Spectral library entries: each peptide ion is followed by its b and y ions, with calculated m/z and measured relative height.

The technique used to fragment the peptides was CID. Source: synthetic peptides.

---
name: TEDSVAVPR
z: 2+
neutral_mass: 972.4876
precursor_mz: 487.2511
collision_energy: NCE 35
peak_list:
  - [175.119, 70, "y1"]
  - [231.098, 330, "b2"]
  - [271.176, 10, "y5²⁺"]
  - [272.172, 639, "y2"]
  - [346.124, 160, "b3"]
  - [371.240, 330, "y3"]
  - [372.206, 60, "y7²⁺"]
  - [433.157, 90, "b4"]
  - [436.727, 20, "y8²⁺"]
  - [442.277, 999, "y4"]
  - [532.225, 260, "b5"]
  - [541.346, 170, "y5"]
  - [603.262, 130, "b6"]
  - [628.378, 160, "y6"]
  - [702.330, 230, "b7"]
  - [743.405, 709, "y7"]
  - [799.383, 20, "b8"]

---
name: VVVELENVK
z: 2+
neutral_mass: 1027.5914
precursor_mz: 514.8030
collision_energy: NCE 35
peak_list:
  - [199.144, 240, "b2"]
  - [298.213, 60, "b3"]
  - [360.224, 50, "y3"]
  - [415.735, 250, "y7²⁺"]
  - [427.255, 60, "b4"]
  - [465.269, 10, "y8²⁺"]
  - [489.267, 110, "y4"]
  - [540.339, 60, "b5"]
  - [602.351, 110, "y5"]
  - [669.382, 40, "b6"]
  - [731.393, 230, "y6"]
  - [783.425, 10, "b7"]
  - [830.462, 999, "y7"]
  - [882.493, 30, "b8"]
  - [929.530, 20, "y8"]

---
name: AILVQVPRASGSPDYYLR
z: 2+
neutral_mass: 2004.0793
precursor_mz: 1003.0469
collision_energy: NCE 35
peak_list:
  - [397.281, 20, "b4"]
  - [451.266, 10, "y3"]
  - [525.340, 10, "b5"]
  - [614.330, 669, "y4"]
  - [624.408, 20, "b6"]
  - [691.347, 40, "y12²⁺"]
  - [740.881, 20, "y13²⁺"]
  - [804.910, 10, "y14²⁺"]
  - [826.409, 40, "y6"]
  - [854.444, 20, "y15²⁺"]
  - [877.562, 40, "b8"]
  - [910.986, 20, "y16²⁺"]
  - [913.441, 30, "y7"]
  - [915.991, 10, "b17²⁺"]
  - [948.599, 30, "b9"]
  - [967.528, 10, "y17²⁺"]
  - [970.463, 140, "y8"]
  - [1035.631, 20, "b10"]
  - [1057.495, 50, "y9"]
  - [1092.652, 20, "b11"]
  - [1128.532, 60, "y10"]
  - [1179.684, 60, "b12"]
  - [1381.686, 30, "y12"]
  - [1391.764, 999, "b14"]
  - [1554.828, 40, "b15"]
  - [1717.891, 30, "b16"]
  - [1830.975, 90, "b17"]

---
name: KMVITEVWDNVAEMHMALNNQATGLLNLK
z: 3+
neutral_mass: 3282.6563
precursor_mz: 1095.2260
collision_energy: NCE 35
peak_list:
  - [329.218, 10, "y6²⁺"]
  - [359.211, 70, "b3"]
  - [374.240, 80, "y3"]
  - [379.742, 10, "y7²⁺"]
  - [401.231, 10, "b7²⁺"]
  - [415.261, 30, "y8²⁺"]
  - [472.295, 130, "b4"]
  - [479.290, 40, "y9²⁺"]
  - [487.324, 100, "y4"]
  - [494.270, 10, "b8²⁺"]
  - [536.311, 40, "y10²⁺"]
  - [551.784, 30, "b9²⁺"]
  - [573.343, 160, "b5"]
  - [593.333, 20, "y11²⁺"]
  - [600.408, 90, "y5"]
  - [649.875, 60, "y12²⁺"]
  - [657.429, 160, "y6"]
  - [658.339, 110, "b11²⁺"]
  - [685.394, 90, "y13²⁺"]
  - [693.858, 40, "b12²⁺"]
  - [702.385, 200, "b6"]
  - [750.914, 100, "y14²⁺"]
  - [758.477, 320, "y7"]
  - [801.454, 350, "b7"]
  - [819.443, 380, "y15²⁺"]
  - [823.899, 40, "b14²⁺"]
  - [829.514, 230, "y8"]
  - [884.964, 230, "y16²⁺"]
  - [892.429, 370, "b15²⁺"]
  - [949.485, 150, "y17²⁺"]
  - [957.573, 490, "y9"]
  - [985.003, 350, "y18²⁺"]
  - [987.533, 300, "b8"]
  - [993.468, 509, "b17²⁺"]
  - [1034.537, 170, "y19²⁺"]
  - [1050.010, 320, "b18²⁺"]
  - [1071.616, 390, "y10"]
  - [1102.560, 80, "b9"]
  - [1107.031, 30, "b19²⁺"]
  - [1149.073, 230, "y21²⁺"]
  - [1164.053, 130, "b20²⁺"]
  - [1185.659, 619, "y11"]
  - [1216.603, 150, "b10"]
  - [1228.082, 340, "b21²⁺"]
  - [1242.112, 999, "y22²⁺"]
  - [1263.601, 220, "b22²⁺"]
  - [1291.646, 649, "y23²⁺"]
  - [1298.743, 430, "y12"]
  - [1314.124, 200, "b23²⁺"]
  - [1315.672, 400, "b11"]
  - [1342.635, 140, "b24²⁺"]
  - [1356.168, 320, "y24²⁺"]
  - [1369.780, 579, "y13"]
  - [1386.709, 180, "b12"]
  - [1399.177, 400, "b25²⁺"]
  - [1406.692, 779, "y25²⁺"]
  - [1455.719, 330, "b26²⁺"]
  - [1463.234, 290, "y26²⁺"]
  - [1500.820, 380, "y14"]
  - [1512.741, 619, "b27²⁺"]
  - [1515.751, 220, "b13"]
  - [1569.283, 110, "b28²⁺"]
  - [1578.288, 260, "y28²⁺"]
  - [1637.879, 120, "y15"]
  - [1646.792, 120, "b14"]
  - [1768.920, 50, "y16"]
  - [1783.851, 20, "b15"]
  - [1897.962, 30, "y17"]
  - [1914.891, 10, "b16"]
  - [1968.999, 30, "y18"]

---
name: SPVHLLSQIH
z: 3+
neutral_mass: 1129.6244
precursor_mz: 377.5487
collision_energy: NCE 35
peak_list:
  - [156.077, 187, "y1"]
  - [185.092, 146, "b2"]
  - [199.113, 42, "y3²⁺"]
  - [242.629, 62, "y4²⁺"]
  - [267.655, 125, "b5²⁺"]
  - [269.161, 62, "y2"]
  - [299.171, 104, "y5²⁺"]
  - [324.197, 395, "b6²⁺"]
  - [355.713, 146, "y6²⁺"]
  - [367.713, 125, "b7²⁺"]
  - [397.219, 62, "y3"]
  - [421.219, 229, "b4"]
  - [424.243, 208, "y7²⁺"]
  - [431.743, 62, "b8²⁺"]
  - [473.777, 978, "y8²⁺"]
  - [484.251, 999, "y4"]
  - [488.285, 42, "b9²⁺"]
  - [522.303, 770, "y9²⁺"]
  - [534.303, 167, "b5"]
  - [597.336, 187, "y5"]
  - [647.388, 42, "b6"]
  - [710.420, 104, "y6"]
  - [862.478, 21, "b8"]

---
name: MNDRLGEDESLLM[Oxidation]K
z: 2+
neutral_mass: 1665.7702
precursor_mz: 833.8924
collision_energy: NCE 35
peak_list:
  - [294.148, 150, "y2"]
  - [407.232, 100, "y3"]
  - [517.219, 100, "b4"]
  - [520.316, 50, "y4"]
  - [574.238, 400, "b10²⁺"]
  - [575.787, 50, "y10²⁺"]
  - [607.348, 250, "y5"]
  - [630.303, 300, "b5"]
  - [653.837, 450, "y11²⁺"]
  - [687.324, 200, "b6"]
  - [711.351, 100, "y12²⁺"]
  - [736.391, 400, "y6"]
  - [760.840, 500, "b13²⁺"]
  - [768.372, 100, "y13²⁺"]
  - [816.367, 999, "b7"]
  - [851.418, 100, "y7"]
  - [931.394, 849, "b8"]
  - [1037.482, 400, "y9"]
  - [1060.436, 300, "b9"]
  - [1147.468, 200, "b10"]
  - [1150.566, 100, "y10"]
  - [1260.552, 400, "b11"]
  - [1373.637, 599, "b12"]
  - [1520.672, 250, "b13"]

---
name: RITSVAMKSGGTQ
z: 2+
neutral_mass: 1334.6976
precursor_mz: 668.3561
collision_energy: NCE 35
peak_list:
  - [248.124, 51, "y2"]
  - [270.192, 38, "b2"]
  - [305.146, 25, "y3"]
  - [314.692, 13, "b6²⁺"]
  - [362.167, 25, "y4"]
  - [371.240, 51, "b3"]
  - [380.213, 13, "b7²⁺"]
  - [439.724, 25, "y9²⁺"]
  - [444.260, 25, "b8²⁺"]
  - [449.199, 190, "y5"]
  - [458.272, 101, "b4"]
  - [483.240, 38, "y10²⁺"]
  - [487.776, 101, "b9²⁺"]
  - [516.287, 101, "b10²⁺"]
  - [533.763, 25, "y11²⁺"]
  - [544.798, 51, "b11²⁺"]
  - [557.341, 506, "b5"]
  - [577.294, 430, "y6"]
  - [590.306, 76, "y12²⁺"]
  - [595.322, 316, "b12²⁺"]
  - [628.378, 670, "b6"]
  - [708.334, 215, "y7"]
  - [759.418, 999, "b7"]
  - [779.372, 278, "y8"]
  - [878.440, 63, "y9"]
  - [887.513, 999, "b8"]
  - [965.472, 51, "y10"]
  - [974.545, 202, "b9"]
  - [1031.567, 63, "b10"]
  - [1066.520, 51, "y11"]
  - [1088.588, 114, "b11"]
  - [1179.604, 38, "y12"]
  - [1189.636, 89, "b12"]

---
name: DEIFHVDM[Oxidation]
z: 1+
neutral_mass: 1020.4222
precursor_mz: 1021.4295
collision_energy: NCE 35
peak_list:
  - [380.149, 10, "y3"]
  - [505.229, 10, "b4"]
  - [517.208, 190, "y4"]
  - [642.288, 460, "b5"]
  - [664.276, 190, "y5"]
  - [741.357, 999, "b6"]
  - [777.360, 110, "y6"]
  - [856.384, 689, "b7"]
  - [906.403, 120, "y7"]

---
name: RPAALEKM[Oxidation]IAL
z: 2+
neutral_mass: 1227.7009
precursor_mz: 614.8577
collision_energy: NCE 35
peak_list:
  - [254.161, 86, "b2"]
  - [325.198, 57, "b3"]
  - [396.235, 114, "b4"]
  - [457.250, 86, "b8²⁺"]
  - [509.319, 200, "b5"]
  - [513.792, 485, "b9²⁺"]
  - [549.310, 999, "b10²⁺"]
  - [591.353, 114, "y5"]
  - [638.362, 342, "b6"]
  - [766.457, 342, "b7"]
  - [913.492, 86, "b8"]
  - [1072.607, 29, "y10"]

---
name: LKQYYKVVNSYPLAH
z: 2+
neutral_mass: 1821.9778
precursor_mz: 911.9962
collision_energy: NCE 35
peak_list:
  - [340.198, 30, "y3"]
  - [370.245, 110, "b3"]
  - [437.251, 789, "y4"]
  - [500.267, 10, "y9²⁺"]
  - [533.308, 110, "b4"]
  - [568.827, 40, "b9²⁺"]
  - [600.314, 240, "y5"]
  - [612.343, 20, "b10²⁺"]
  - [645.846, 30, "y11²⁺"]
  - [687.346, 190, "y6"]
  - [693.874, 20, "b11²⁺"]
  - [696.372, 310, "b5"]
  - [727.377, 40, "y12²⁺"]
  - [742.401, 20, "b12²⁺"]
  - [791.407, 539, "y13²⁺"]
  - [798.943, 60, "b13²⁺"]
  - [801.389, 619, "y7"]
  - [824.466, 300, "b6"]
  - [834.461, 639, "b14²⁺"]
  - [855.454, 150, "y14²⁺"]
  - [900.457, 240, "y8"]
  - [923.535, 250, "b7"]
  - [999.526, 559, "y9"]
  - [1022.603, 579, "b8"]
  - [1127.621, 450, "y10"]
  - [1136.646, 270, "b9"]
  - [1223.678, 250, "b10"]
  - [1290.684, 350, "y11"]
  - [1386.742, 999, "b11"]
  - [1453.747, 280, "y12"]
  - [1483.794, 30, "b12"]
  - [1581.806, 60, "y13"]
  - [1596.878, 260, "b13"]
  - [1667.916, 709, "b14"]

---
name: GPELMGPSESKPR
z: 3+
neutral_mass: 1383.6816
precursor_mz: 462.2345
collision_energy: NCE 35
peak_list:
  - [155.081, 60, "b2"]
  - [244.153, 20, "y4²⁺"]
  - [272.172, 20, "y2"]
  - [284.124, 130, "b3"]
  - [352.190, 10, "y6²⁺"]
  - [397.208, 120, "b4"]
  - [400.717, 110, "y7²⁺"]
  - [429.227, 999, "y8²⁺"]
  - [487.299, 20, "y4"]
  - [494.748, 989, "y9²⁺"]
  - [528.249, 170, "b5"]
  - [551.290, 360, "y10²⁺"]
  - [585.270, 20, "b6"]
  - [615.811, 300, "y11²⁺"]
  - [616.341, 240, "y5"]

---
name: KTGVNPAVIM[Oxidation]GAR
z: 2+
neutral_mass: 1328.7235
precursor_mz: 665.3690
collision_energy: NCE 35
peak_list:
  - [386.240, 136, "b4"]
  - [450.213, 91, "y4"]
  - [472.753, 45, "y9²⁺"]
  - [500.283, 182, "b5"]
  - [550.798, 45, "y11²⁺"]
  - [563.297, 182, "y5"]
  - [578.313, 136, "b12²⁺"]
  - [601.322, 318, "y12²⁺"]
  - [733.403, 45, "y7"]
  - [767.441, 227, "b8"]
  - [830.455, 999, "y8"]
  - [880.525, 227, "b9"]
  - [944.498, 454, "y9"]
  - [1100.588, 227, "y11"]
  - [1201.636, 227, "y12"]

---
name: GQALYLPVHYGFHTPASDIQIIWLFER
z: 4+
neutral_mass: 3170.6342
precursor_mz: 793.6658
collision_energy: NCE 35
peak_list:
  - [257.124, 20, "b3"]
  - [304.162, 60, "y2"]
  - [370.208, 20, "b4"]
  - [375.700, 40, "y5²⁺"]
  - [432.242, 80, "y6²⁺"]
  - [451.230, 410, "y3"]
  - [488.784, 40, "y7²⁺"]
  - [490.272, 20, "b9²⁺"]
  - [495.254, 20, "b13³⁺"]
  - [528.937, 20, "b14³⁺"]
  - [533.272, 20, "b5"]
  - [552.814, 50, "y8²⁺"]
  - [561.288, 20, "b15³⁺"]
  - [564.314, 290, "y4"]
  - [571.803, 20, "b10²⁺"]
  - [584.967, 20, "b16³⁺"]
  - [609.356, 20, "y9²⁺"]
  - [613.977, 20, "b17³⁺"]
  - [646.356, 60, "b6"]
  - [652.320, 60, "b18³⁺"]
  - [658.348, 60, "y16³⁺"]
  - [666.869, 50, "y10²⁺"]
  - [673.848, 40, "b12²⁺"]
  - [677.355, 30, "y17³⁺"]
  - [690.014, 60, "b19³⁺"]
  - [710.385, 60, "y11²⁺"]
  - [731.709, 50, "y18³⁺"]
  - [732.701, 450, "b20³⁺"]
  - [742.378, 30, "b13²⁺"]
  - [743.409, 40, "b7"]
  - [750.393, 819, "y5"]
  - [770.395, 210, "b21³⁺"]
  - [777.395, 80, "y19³⁺"]
  - [808.090, 180, "b22³⁺"]
  - [810.418, 20, "y20³⁺"]
  - [842.477, 30, "b8"]
  - [863.477, 410, "y6"]
  - [876.946, 30, "b16²⁺"]
  - [880.464, 30, "y22³⁺"]
  - [907.811, 849, "b24³⁺"]
  - [920.462, 60, "b17²⁺"]
  - [934.818, 90, "y23³⁺"]
  - [956.834, 250, "b25³⁺"]
  - [972.513, 70, "y24³⁺"]
  - [976.561, 220, "y7"]
  - [977.976, 230, "b18²⁺"]
  - [979.536, 50, "b9"]
  - [987.018, 40, "y16²⁺"]
  - [996.192, 130, "y25³⁺"]
  - [999.848, 190, "b26³⁺"]
  - [1015.528, 30, "y17²⁺"]
  - [1034.518, 280, "b19²⁺"]
  - [1038.878, 30, "y26³⁺"]
  - [1097.060, 30, "y18²⁺"]
  - [1098.547, 999, "b20²⁺"]
  - [1104.620, 50, "y8"]
  - [1142.599, 20, "b10"]
  - [1155.089, 629, "b21²⁺"]
  - [1165.589, 40, "y19²⁺"]
  - [1211.631, 330, "b22²⁺"]
  - [1215.124, 10, "y20²⁺"]
  - [1217.704, 20, "y9"]
  - [1304.671, 60, "b23²⁺"]
  - [1320.192, 10, "y22²⁺"]
  - [1361.213, 10, "b24²⁺"]

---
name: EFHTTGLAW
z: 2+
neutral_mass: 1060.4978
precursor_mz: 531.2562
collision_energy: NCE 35
peak_list:
  - [205.097, 599, "y1"]
  - [258.116, 20, "b4²⁺"]
  - [276.134, 360, "y2"]
  - [277.118, 40, "b2"]
  - [389.218, 20, "y3"]
  - [414.177, 30, "b3"]
  - [429.211, 60, "b8²⁺"]
  - [446.240, 20, "y4"]
  - [515.225, 20, "b4"]
  - [547.287, 10, "y5"]
  - [616.273, 20, "b5"]
  - [648.335, 10, "y6"]
  - [673.294, 20, "b6"]
  - [786.378, 350, "b7"]
  - [857.415, 999, "b8"]